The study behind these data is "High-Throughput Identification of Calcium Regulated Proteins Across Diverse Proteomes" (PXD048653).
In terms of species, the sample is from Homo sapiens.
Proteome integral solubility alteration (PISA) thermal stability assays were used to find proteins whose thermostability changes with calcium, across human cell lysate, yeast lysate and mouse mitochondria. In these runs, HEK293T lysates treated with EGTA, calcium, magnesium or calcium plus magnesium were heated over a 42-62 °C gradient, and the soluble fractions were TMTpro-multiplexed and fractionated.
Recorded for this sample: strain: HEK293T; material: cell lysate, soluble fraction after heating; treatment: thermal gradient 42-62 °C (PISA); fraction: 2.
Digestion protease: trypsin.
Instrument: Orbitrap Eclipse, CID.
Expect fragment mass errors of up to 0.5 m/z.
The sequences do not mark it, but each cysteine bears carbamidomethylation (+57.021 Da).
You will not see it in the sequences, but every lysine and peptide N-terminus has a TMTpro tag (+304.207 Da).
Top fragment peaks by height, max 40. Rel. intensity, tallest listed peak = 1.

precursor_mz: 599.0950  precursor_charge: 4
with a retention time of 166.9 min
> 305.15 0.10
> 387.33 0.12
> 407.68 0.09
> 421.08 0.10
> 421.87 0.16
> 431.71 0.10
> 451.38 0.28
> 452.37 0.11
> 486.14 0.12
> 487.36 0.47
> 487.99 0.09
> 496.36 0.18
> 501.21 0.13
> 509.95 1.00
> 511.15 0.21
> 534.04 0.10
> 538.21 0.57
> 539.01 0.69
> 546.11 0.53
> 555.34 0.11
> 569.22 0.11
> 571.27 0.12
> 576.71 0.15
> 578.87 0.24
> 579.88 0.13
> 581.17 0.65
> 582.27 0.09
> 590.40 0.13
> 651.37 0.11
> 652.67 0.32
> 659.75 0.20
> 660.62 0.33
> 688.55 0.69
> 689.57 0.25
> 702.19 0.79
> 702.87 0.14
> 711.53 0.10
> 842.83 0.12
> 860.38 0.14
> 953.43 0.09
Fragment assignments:
451.38,y(1)
452.37,y(1) M+1
509.95,y(6)(2+)
538.21,y(7)(2+)
546.11,b(9)(2+)
652.67,y(9)(2+)
659.75,b(11)(2+)
688.55,b(12)(2+)
702.19,y(10)(2+)
711.53,y(3)
Best candidate: SAAGLSSLVDLGPPLMEK
Conf.: fairly high
Mods: only the fixed ones
Mass error: -1.0 ppm
Bonds covered: 6 of 17
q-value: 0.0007
From protein: Sickle tail protein homolog (KIAA1217, Q5T5P2)
Measured neutral mass: 2392.351 Da
Order taken from the database: S1-L8, D10-L11, P13-L15, M16-E17